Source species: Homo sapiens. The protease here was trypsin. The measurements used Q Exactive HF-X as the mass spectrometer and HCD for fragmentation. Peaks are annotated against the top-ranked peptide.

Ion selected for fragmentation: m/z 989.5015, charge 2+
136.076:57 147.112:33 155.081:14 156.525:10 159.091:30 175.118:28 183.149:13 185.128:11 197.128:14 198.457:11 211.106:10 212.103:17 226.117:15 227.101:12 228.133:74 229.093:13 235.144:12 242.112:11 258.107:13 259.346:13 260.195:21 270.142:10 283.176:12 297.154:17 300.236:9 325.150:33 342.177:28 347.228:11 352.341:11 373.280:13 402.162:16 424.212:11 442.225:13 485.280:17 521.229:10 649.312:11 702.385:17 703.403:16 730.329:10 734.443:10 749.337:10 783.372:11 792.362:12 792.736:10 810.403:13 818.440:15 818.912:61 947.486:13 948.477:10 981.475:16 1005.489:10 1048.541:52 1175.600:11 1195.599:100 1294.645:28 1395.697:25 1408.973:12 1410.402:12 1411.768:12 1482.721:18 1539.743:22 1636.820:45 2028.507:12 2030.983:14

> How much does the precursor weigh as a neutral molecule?
Computed: 1976.988 Da. Method: (m/z − 1.00728) × 2.

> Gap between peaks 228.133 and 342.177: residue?
Delta = 114.044; match: asparagine (N) (residue mass 114.043).

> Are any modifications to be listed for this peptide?
No, there is none to report.

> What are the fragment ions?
{"y10+": 1195.599, "b2+": 228.133, "y15++": 818.912, "y9+": 1048.541, "y15+": 1636.820, "b3-NH3+": 325.150, "y1+": 147.112, "b3+": 342.177, "y12+": 1395.697, "y14+": 1539.743, "y2+": 260.195, "internal NP": 212.103, "y7+": 818.440, "internal PG": 155.081, "y15-NH3++": 810.403, "y3+": 373.280, "y8+": 947.486, "internal PGSTV": 442.225, "internal NN": 229.093, "internal PGS": 242.112, "b2-NH3+": 211.106}

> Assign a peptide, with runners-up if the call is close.
LNNPGSTVFTEDCNILLK (confidence 99%)